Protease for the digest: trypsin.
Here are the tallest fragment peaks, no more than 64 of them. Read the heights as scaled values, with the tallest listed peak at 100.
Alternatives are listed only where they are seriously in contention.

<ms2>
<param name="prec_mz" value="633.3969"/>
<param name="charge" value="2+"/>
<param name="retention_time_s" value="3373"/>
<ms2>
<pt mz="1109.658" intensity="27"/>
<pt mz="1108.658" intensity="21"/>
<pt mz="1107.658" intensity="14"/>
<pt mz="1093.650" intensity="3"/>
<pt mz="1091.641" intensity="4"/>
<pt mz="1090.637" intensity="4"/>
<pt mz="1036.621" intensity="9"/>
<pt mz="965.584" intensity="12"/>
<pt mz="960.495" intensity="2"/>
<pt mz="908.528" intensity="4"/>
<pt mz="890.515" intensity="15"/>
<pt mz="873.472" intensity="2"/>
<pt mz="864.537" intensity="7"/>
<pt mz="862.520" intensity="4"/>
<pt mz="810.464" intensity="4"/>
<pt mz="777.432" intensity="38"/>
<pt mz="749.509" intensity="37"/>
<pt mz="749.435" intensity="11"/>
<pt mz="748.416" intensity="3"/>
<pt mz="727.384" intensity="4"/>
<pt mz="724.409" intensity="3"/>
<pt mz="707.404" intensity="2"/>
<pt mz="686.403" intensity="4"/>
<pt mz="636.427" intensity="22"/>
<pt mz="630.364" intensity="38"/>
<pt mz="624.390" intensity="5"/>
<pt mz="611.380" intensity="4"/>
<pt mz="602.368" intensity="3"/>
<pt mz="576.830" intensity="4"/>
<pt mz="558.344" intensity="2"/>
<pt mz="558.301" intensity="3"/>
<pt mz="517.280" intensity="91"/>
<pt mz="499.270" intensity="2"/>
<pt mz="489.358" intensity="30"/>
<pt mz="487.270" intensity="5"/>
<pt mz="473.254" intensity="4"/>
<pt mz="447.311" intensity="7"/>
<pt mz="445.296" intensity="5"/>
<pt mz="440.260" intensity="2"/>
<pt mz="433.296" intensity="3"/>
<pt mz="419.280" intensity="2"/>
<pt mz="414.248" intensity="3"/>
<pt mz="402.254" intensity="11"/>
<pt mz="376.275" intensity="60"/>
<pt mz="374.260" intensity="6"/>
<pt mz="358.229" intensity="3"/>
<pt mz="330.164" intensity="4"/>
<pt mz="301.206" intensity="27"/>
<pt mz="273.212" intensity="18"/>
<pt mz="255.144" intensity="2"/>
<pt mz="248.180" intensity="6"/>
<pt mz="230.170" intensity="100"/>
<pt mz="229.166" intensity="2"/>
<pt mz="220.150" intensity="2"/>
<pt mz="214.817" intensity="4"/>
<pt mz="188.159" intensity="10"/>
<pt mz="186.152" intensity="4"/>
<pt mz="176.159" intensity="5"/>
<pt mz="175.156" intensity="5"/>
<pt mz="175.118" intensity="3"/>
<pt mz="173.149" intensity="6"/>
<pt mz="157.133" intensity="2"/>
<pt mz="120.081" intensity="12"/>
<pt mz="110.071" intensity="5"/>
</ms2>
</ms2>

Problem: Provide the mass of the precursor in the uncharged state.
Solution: Neutral mass = 2 × (m/z − 1.00728) = 1264.779 Da.

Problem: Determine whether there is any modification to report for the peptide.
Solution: Yes. To be listed: a TMT 6/10/11-plex tag on the N-terminus and a TMT 6/10/11-plex tag on K7.

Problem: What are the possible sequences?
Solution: (tmt)-ATDLFLK(tmt) (prob. 99%)

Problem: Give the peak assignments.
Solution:
whole tag: 230.170
b3: 517.280
y1: 376.275
b5: 777.432
b4: 630.364
y4: 749.509
y2: 489.358
b1: 301.206
y3: 636.427
a1: 273.212
b6: 890.515
imm F: 120.081
y6: 965.584
a5: 749.435
b2: 402.254
y5: 864.537
a2: 374.260
precursor-H2O^2: 624.390
a6: 862.520
TDL internal: 330.164
a4: 602.368
b3-H2O: 499.270

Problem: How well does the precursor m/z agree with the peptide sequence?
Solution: Computed m/z 633.3971, giving -0.3 ppm error.

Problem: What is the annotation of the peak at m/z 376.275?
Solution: That peak, m/z 376.275, is y1: the last residue (K), charge 1+.